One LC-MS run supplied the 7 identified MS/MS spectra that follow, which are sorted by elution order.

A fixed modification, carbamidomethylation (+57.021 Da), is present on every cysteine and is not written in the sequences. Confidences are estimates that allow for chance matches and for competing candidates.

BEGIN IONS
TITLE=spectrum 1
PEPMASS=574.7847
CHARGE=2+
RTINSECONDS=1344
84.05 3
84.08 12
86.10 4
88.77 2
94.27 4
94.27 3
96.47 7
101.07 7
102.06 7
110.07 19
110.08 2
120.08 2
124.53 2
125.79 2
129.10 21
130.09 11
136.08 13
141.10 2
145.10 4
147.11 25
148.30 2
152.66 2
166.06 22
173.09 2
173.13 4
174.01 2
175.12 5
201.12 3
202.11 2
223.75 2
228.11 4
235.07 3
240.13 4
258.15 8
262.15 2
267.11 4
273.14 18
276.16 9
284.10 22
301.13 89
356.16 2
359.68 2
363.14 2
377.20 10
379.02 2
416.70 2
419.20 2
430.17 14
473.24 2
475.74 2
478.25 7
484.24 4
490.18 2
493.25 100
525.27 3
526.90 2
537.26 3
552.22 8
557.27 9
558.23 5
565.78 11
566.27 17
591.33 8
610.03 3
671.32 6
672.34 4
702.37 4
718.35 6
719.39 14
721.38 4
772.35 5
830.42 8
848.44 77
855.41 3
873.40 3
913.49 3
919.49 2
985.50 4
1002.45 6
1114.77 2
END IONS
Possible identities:
* YHEQLTTEK [confident]
Precursor error: +3.4 ppm
Source protein: Clathrin heavy chain (WBGene00272192, A0A2A6BAN3)
Location: 689-697
Peak identities:
* 147.11 = y1
* 276.16 = y2
* 377.20 = y3
* 478.25 = y4
* 591.33 = y5
* 719.39 = y6
* 848.44 = y7
* 985.50 = y8
* 493.25 = y8 2+
* 301.13 = b2
* 430.17 = b3
* 558.23 = b4
* 671.32 = b5
* 873.40 = b7
* 1002.45 = b8
* 129.10 = y1-H2O
* 130.09 = y1-NH3
* 258.15 = y2-H2O
* 702.37 = y6-NH3
* 830.42 = y7-H2O
* 484.24 = y8-H2O 2+
* 273.14 = a2
* 565.78 = precursor-H2O 2+
* 566.27 = precursor-NH3 2+
* 267.11 = int(HE)
* 84.05 = imm E-H2O
* 84.08 = imm K-NH3
* 86.10 = imm L/I
* 101.07 = imm Q
* 102.06 = imm E
* 110.07 = imm H
* 136.08 = imm Y

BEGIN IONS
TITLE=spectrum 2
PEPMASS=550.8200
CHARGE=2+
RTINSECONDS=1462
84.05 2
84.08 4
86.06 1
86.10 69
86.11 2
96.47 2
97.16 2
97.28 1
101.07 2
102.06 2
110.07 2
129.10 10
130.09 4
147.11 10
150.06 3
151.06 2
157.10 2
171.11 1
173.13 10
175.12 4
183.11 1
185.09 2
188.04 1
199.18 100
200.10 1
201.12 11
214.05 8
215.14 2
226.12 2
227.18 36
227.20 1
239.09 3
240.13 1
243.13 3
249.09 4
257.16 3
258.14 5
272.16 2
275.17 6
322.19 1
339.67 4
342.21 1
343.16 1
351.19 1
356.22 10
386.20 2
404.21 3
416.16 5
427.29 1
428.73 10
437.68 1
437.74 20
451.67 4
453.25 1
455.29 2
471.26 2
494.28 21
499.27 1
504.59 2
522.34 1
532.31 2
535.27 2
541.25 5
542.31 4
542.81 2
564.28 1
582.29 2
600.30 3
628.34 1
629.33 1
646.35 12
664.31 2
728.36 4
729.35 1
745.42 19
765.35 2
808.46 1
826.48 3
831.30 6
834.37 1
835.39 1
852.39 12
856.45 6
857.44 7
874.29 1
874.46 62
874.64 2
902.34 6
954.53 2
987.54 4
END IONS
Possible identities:
* LIEVNKEQK [confident]
Precursor error: +1.6 ppm
Peak identities:
* 147.11 = y1
* 275.17 = y2
* 404.21 = y3
* 532.31 = y4
* 646.35 = y5
* 745.42 = y6
* 874.46 = y7
* 437.74 = y7 2+
* 987.54 = y8
* 494.28 = y8 2+
* 227.18 = b2
* 356.22 = b3
* 455.29 = b4
* 954.53 = b8
* 129.10 = y1-H2O
* 130.09 = y1-NH3
* 257.16 = y2-H2O
* 258.14 = y2-NH3
* 386.20 = y3-H2O
* 628.34 = y5-H2O
* 629.33 = y5-NH3
* 856.45 = y7-H2O
* 857.44 = y7-NH3
* 428.73 = y7-H2O 2+
* 808.46 = b7-H2O
* 199.18 = a2
* 427.29 = a4
* 343.16 = int(EVN)
* 471.26 = int(EVNK)
* 84.05 = imm E-H2O
* 84.08 = imm K-NH3
* 86.10 = imm L/I
* 101.07 = imm Q
* 102.06 = imm E

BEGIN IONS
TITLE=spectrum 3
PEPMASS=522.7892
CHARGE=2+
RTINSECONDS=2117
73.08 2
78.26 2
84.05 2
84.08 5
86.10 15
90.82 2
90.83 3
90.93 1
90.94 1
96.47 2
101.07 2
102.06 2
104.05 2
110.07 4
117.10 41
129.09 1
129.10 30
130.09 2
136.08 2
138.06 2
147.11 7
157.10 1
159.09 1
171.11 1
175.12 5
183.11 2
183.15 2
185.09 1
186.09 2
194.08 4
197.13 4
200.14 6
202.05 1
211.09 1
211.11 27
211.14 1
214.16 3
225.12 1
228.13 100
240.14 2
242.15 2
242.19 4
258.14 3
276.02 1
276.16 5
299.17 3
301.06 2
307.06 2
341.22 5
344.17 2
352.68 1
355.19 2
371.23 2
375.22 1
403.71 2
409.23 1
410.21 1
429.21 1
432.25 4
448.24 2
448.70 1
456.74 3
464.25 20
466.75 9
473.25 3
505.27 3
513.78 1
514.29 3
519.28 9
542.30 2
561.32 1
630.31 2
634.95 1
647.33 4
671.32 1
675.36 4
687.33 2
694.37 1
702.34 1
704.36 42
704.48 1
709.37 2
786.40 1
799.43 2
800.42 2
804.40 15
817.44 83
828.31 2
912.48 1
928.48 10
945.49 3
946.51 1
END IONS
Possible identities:
* VQIGQSGVEK [confident]
Precursor error: +2.6 ppm
Source protein: Phosphorylase b kinase regulatory subunit (WBGene00109427, A0A2A6D386)
Location: 2061-2070
Peak identities:
* 147.11 = y1
* 276.16 = y2
* 375.22 = y3
* 432.25 = y4
* 519.28 = y5
* 647.33 = y6
* 704.36 = y7
* 352.68 = y7 2+
* 817.44 = y8
* 409.23 = y8 2+
* 945.49 = y9
* 473.25 = y9 2+
* 228.13 = b2
* 341.22 = b3
* 129.10 = y1-H2O
* 130.09 = y1-NH3
* 258.14 = y2-H2O
* 630.31 = y6-NH3
* 687.33 = y7-NH3
* 344.17 = y7-NH3 2+
* 799.43 = y8-H2O
* 800.42 = y8-NH3
* 928.48 = y9-NH3
* 464.25 = y9-H2O 2+
* 211.11 = b2-NH3
* 200.14 = a2
* 513.78 = precursor-H2O 2+
* 157.10 = int(GV)
* 171.11 = int(IG)
* 186.09 = int(GQ)
* 214.16 = int(QI-CO)
* 242.15 = int(QI)
* 299.17 = int(QIG)
* 84.05 = imm E-H2O
* 84.08 = imm K-NH3
* 86.10 = imm L/I
* 101.07 = imm Q
* 102.06 = imm E

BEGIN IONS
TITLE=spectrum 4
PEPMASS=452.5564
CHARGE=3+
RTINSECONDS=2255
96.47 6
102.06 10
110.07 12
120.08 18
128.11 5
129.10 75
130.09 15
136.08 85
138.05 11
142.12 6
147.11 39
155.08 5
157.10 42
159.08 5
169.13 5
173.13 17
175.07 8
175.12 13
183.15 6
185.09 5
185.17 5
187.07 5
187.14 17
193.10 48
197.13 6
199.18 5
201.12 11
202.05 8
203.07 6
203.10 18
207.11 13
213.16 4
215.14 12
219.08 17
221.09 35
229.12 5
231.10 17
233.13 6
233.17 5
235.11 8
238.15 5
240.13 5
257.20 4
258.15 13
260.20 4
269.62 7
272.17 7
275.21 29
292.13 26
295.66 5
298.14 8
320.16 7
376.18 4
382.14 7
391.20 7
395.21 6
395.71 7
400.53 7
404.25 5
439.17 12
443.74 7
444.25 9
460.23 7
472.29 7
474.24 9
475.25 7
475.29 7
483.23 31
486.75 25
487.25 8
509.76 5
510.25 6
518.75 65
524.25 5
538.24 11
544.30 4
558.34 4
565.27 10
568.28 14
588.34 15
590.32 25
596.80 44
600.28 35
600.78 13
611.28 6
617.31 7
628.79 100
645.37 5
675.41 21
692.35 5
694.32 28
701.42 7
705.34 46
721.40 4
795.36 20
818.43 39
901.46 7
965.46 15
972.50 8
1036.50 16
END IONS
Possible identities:
* VGYAM[+15.9949]IDDAEKK [confident]
Precursor error: +2.6 ppm
Source protein: Cysteine synthase (WBGene00098733, A0A2A6B6X3)
Location: 440-451
Peak identities:
* 147.11 = y1
* 275.21 = y2
* 404.25 = y3
* 475.29 = y4
* 238.15 = y4 2+
* 590.32 = y5
* 295.66 = y5 2+
* 705.34 = y6
* 818.43 = y7
* 965.46 = y8
* 483.23 = y8 2+
* 1036.50 = y9
* 518.75 = y9 2+
* 600.28 = y10 2+
* 400.53 = y10 3+
* 628.79 = y11 2+
* 157.10 = b2
* 320.16 = b3
* 391.20 = b4
* 538.24 = b5
* 130.09 = y1-NH3
* 257.20 = y2-H2O
* 901.46 = y8-CH4SO
* 972.50 = y9-CH4SO
* 486.75 = y9-CH4SO 2+
* 568.28 = y10-CH4SO 2+
* 596.80 = y11-CH4SO 2+
* 474.24 = b5-CH4SO
* 129.10 = a2
* 159.08 = int(DA-CO)
* 187.07 = int(DA)
* 193.10 = int(GY-CO)
* 201.12 = int(ID-CO)
* 207.11 = int(YA-CO)
* 219.08 = int(AM[+15.9949])
* 221.09 = int(GY)
* 229.12 = int(ID)
* 235.11 = int(YA)
* 240.13 = int(EK-H2O)
* 258.15 = int(EK)
* 292.13 = int(GYA)
* 382.14 = int(YAM[+15.9949])
* 439.17 = int(GYAM[+15.9949])
* 102.06 = imm E
* 136.08 = imm Y

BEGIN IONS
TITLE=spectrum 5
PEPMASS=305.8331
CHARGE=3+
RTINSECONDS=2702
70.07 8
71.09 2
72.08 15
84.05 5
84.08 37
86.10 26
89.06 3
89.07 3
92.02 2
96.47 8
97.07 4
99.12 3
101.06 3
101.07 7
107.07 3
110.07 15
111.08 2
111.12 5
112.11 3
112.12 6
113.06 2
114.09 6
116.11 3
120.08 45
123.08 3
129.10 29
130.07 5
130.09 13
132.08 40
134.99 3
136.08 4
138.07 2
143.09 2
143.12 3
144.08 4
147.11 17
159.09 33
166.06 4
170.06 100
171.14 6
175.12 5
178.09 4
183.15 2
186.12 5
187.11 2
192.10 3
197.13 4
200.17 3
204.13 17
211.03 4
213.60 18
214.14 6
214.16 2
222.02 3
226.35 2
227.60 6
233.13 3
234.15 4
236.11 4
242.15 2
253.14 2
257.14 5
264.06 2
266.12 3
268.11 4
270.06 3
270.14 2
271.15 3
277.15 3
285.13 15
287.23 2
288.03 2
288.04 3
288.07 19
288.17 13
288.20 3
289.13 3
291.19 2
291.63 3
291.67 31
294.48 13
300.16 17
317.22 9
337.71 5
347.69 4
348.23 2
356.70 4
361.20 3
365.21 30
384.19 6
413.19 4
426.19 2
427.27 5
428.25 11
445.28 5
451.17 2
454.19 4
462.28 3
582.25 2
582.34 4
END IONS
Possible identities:
* WFHQLGK [confident]
Precursor error: +1.3 ppm
Source protein: Gcn-1 (WBGene00092102, A0A2A6BR36)
Location: 689-695
Peak identities:
* 147.11 = y1
* 204.13 = y2
* 317.22 = y3
* 445.28 = y4
* 582.34 = y5
* 291.67 = y5 2+
* 365.21 = y6 2+
* 236.11 = b3 2+
* 129.10 = y1-H2O
* 130.09 = y1-NH3
* 186.12 = y2-H2O
* 187.11 = y2-NH3
* 427.27 = y4-H2O
* 428.25 = y4-NH3
* 356.70 = y6-NH3 2+
* 582.25 = b4-NH3
* 291.63 = b4-NH3 2+
* 300.16 = precursor-NH3 3+
* 413.19 = int(FHQ)
* 84.05 = imm Q-NH3
* 84.08 = imm K-NH3
* 86.10 = imm L/I
* 101.07 = imm Q
* 110.07 = imm H
* 120.08 = imm F
* 159.09 = imm W

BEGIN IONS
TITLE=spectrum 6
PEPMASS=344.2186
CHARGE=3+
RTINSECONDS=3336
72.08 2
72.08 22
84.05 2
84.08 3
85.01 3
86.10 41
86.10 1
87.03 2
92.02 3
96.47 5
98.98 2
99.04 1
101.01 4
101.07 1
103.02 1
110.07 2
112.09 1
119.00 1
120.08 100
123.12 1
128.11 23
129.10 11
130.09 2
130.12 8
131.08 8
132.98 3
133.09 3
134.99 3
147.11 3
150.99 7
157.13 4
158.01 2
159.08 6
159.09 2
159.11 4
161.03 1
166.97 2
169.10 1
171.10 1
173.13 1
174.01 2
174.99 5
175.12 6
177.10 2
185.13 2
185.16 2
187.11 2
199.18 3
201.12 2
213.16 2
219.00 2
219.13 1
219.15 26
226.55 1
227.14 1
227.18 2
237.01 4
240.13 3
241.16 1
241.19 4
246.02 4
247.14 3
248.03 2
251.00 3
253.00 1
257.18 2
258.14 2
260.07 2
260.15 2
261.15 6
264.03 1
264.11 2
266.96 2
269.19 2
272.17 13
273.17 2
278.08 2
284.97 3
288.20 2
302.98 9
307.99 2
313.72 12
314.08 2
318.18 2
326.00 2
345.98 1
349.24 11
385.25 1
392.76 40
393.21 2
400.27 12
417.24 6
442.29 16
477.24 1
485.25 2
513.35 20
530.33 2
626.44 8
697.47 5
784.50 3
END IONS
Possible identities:
* FVSALLKPR [confident]
Precursor error: +0.5 ppm
Source protein: Myo-5 (WBGene00118520, A0A2A6CAB1)
Location: 387-395
Peak identities:
* 175.12 = y1
* 272.17 = y2
* 400.27 = y3
* 513.35 = y4
* 257.18 = y4 2+
* 626.44 = y5
* 313.72 = y5 2+
* 697.47 = y6
* 349.24 = y6 2+
* 784.50 = y7
* 392.76 = y7 2+
* 442.29 = y8 2+
* 247.14 = b2
* 219.15 = a2
* 131.08 = int(SA-CO)
* 157.13 = int(AL-CO)
* 159.08 = int(SA)
* 159.11 = int(VS-CO)
* 169.10 = int(VS-H2O)
* 185.13 = int(AL)
* 187.11 = int(VS)
* 199.18 = int(LL-CO)
* 227.18 = int(LL)
* 240.13 = int(VSA-H2O)
* 258.14 = int(VSA)
* 72.08 = imm V
* 84.08 = imm K-NH3
* 86.10 = imm L/I
* 112.09 = imm R-NH3
* 120.08 = imm F

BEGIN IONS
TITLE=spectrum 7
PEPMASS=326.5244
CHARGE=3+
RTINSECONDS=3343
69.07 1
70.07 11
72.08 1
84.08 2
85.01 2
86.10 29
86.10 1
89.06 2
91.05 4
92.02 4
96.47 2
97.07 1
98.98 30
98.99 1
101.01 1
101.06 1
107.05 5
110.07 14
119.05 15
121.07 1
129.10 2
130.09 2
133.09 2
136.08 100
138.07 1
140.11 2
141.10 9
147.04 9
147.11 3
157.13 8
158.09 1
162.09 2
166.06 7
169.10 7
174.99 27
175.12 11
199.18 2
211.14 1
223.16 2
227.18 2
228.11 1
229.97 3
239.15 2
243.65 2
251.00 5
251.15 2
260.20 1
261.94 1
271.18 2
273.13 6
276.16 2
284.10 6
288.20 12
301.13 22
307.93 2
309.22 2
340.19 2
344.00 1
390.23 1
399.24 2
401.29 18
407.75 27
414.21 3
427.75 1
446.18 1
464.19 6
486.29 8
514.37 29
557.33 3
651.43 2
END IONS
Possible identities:
* YYHILIR [confident]
Precursor error: +2.0 ppm
Source protein: Cey-2 (WBGene00104191, A0A454XJL1)
Location: 142-148
Peak identities:
* 175.12 = y1
* 288.20 = y2
* 401.29 = y3
* 514.37 = y4
* 651.43 = y5
* 407.75 = y6 2+
* 464.19 = b3
* 158.09 = y1-NH3
* 271.18 = y2-NH3
* 399.24 = y6-NH3 2+
* 446.18 = b3-H2O
* 199.18 = int(IL-CO)
* 223.16 = int(HI-CO)
* 227.18 = int(IL)
* 251.15 = int(HI)
* 273.13 = int(YH-CO)
* 301.13 = int(YH)
* 414.21 = int(YHI)
* 86.10 = imm L/I
* 110.07 = imm H
* 136.08 = imm Y

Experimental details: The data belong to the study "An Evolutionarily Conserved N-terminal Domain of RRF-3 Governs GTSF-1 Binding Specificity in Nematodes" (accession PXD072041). The study's record names Caenorhabditis briggsae and Pristionchus pacificus. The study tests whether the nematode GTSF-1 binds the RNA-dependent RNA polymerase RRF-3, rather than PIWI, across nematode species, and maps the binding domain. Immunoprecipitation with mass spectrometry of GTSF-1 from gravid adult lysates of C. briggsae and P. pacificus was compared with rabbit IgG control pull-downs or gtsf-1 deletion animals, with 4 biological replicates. Sample details: material: whole animals (gravid adults); genotype: wild type; treatment: IgG control (rabbit IgG); time: adult; extract: immunoprecipitation. The protease here was trypsin. Acquisition: HCD on Q Exactive Plus.